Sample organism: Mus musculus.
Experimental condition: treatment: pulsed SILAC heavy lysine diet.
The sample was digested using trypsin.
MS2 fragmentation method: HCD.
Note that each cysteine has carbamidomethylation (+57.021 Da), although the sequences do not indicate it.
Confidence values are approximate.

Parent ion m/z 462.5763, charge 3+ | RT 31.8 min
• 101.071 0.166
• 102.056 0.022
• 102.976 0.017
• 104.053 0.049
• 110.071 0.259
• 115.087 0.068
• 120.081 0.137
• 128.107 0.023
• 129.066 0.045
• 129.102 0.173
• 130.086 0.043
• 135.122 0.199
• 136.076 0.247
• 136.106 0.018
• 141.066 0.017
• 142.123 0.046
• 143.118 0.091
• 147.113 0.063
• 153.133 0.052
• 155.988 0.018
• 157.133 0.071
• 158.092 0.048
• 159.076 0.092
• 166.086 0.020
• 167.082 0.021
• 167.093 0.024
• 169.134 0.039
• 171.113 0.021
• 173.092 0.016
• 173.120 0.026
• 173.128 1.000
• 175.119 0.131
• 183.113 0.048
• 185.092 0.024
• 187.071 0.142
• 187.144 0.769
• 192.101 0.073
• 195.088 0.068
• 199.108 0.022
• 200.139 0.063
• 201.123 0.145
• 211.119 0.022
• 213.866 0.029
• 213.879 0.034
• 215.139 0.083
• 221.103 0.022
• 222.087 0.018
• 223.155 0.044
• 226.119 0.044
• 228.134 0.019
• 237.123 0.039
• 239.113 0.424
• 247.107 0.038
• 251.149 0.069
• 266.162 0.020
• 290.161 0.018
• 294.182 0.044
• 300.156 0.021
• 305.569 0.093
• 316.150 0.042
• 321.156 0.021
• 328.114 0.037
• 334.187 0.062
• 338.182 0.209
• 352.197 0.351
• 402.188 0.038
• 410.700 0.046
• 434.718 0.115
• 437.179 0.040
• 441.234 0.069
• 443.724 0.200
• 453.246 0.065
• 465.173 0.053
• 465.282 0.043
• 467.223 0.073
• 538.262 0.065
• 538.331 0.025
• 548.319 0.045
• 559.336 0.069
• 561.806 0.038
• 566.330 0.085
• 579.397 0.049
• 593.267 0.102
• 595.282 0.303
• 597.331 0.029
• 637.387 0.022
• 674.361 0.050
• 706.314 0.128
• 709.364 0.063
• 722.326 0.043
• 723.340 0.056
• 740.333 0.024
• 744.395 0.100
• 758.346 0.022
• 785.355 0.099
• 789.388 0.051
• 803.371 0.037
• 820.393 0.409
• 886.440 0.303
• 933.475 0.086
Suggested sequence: TLTHLPQGAEYR (prob. 0.98)
PTMs: none | Monoisotopic mass: 1384.7099 Da | Matched intensity: 41% | Bonds covered: 9 of 11 | Protein match: Titin (Ttn, A2ASS6) | Residues: 31882-31893 | Specificity: one end was not made by the enzyme
Marked peaks: 101.071 is imm Q | 102.056 is imm E | 110.071 is imm H | 136.076 is imm Y | 158.092 is y1-NH3 | 175.119 is y1 | 187.144 is a2 | 215.139 is b2 | 321.156 is y2-NH3 | 334.187 is int. LTH-H2O | 338.182 is y2 | 352.197 is int. LTH | 402.188 is y7-NH3²⁺ | 410.700 is y7²⁺ | 453.246 is b4 | 465.282 is int. LTHL | 467.223 is y3 | 538.262 is y4 | 538.331 is a5 | 548.319 is b5-H2O | 566.330 is b5 | 595.282 is y5 | 706.314 is y6-NH3 | 723.340 is y6 | 803.371 is y7-NH3 | 820.393 is y7 | 933.475 is y8